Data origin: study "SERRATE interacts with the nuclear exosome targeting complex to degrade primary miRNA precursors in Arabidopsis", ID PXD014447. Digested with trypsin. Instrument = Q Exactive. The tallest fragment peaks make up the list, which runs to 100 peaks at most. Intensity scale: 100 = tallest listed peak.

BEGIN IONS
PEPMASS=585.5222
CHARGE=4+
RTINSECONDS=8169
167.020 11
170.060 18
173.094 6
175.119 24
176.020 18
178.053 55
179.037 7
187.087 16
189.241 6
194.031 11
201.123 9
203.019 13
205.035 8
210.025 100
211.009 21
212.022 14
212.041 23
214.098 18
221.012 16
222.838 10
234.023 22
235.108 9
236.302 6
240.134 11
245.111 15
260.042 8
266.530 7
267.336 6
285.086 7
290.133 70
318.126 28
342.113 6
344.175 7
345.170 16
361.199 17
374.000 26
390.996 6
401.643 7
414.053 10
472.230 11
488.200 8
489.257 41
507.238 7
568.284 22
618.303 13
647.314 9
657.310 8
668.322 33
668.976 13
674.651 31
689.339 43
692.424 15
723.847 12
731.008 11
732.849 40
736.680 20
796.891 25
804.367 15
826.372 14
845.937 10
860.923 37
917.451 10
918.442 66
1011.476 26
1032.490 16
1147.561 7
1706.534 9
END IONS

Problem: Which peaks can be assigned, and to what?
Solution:
175.119	y1
290.133	a2
318.126	b2
344.175	y2-17
345.170	y5^2
361.199	y2
472.230	y3-17
489.257	y3
618.303	y4
668.322	y10^2
674.651	y15^3
689.339	y5
723.847	y11-18^2
732.849	y11^2
736.680	y16^3
796.891	y12^2
804.367	y6
860.923	y13^2
917.451	y7
918.442	y14^2
1011.476	y15^2
1032.490	y8

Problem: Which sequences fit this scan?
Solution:
* MWWDQKEFRDLDAEQWR (high)

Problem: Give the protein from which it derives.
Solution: Xyloglucan endotransglucosylase/hydrolase protein 4 (XTH4, Q39099), residues 246 to 262; the same sequence is also encoded elsewhere (other genes: 1).